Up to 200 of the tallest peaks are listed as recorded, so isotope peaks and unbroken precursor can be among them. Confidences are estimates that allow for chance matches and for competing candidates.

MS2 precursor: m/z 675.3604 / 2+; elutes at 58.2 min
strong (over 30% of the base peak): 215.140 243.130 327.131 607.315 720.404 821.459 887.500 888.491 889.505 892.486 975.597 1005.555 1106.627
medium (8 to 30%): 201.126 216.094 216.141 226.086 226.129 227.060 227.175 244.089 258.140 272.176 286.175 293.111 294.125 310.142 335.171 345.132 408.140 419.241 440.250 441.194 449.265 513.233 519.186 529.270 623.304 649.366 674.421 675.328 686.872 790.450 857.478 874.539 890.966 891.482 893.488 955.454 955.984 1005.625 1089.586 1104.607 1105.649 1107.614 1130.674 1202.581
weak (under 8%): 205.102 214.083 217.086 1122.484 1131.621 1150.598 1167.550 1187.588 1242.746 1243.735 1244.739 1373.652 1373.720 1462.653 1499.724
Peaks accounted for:
| m/z | ion |
|---|---|
| 272.176 | y2 +PR |
| 419.241 | y3 +F |
| 607.315 | y5 +TS |
| 720.404 | y6 +I |
| 821.459 | y7 +T |
| 892.486 | y8 +A |
| 1005.555 | y9 +L |
| 1106.627 | y10 +T |
| 244.089 | b2 +NE |
| 529.270 | b5 +TLA |
| 1089.586 | y10-NH3 |
| 226.086 | b2-H2O |
| 327.131 | b3-H2O |
| 441.194 | b4-NH3 |
| 216.094 | a2 |
| 286.175 | internal TLA |
| 893.488 | y8 13C |
Best candidate: NETLATITSFPR [very strong]
Formula: C59H96N16O20; Theoretical neutral mass: 1348.6987 Da; Precursor mass error: +5.6 ppm; Share of listed intensity explained: 38%; Cleavages seen: 8 of 11; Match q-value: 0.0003; Precursor neutral mass: 1348.706 Da

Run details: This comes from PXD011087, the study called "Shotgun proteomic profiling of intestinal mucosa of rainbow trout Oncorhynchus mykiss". Species: Oncorhynchus mykiss. Conditions of this sample: material: posterior intestinal mucosa; treatment: Yersinia ruckeri biotype 2 (A7959-11) bath exposure; time: 3 days post exposure; extract: FASP tryptic digest. Digestion of the proteins employed trypsin. Mass spectrometer: TripleTOF 5600.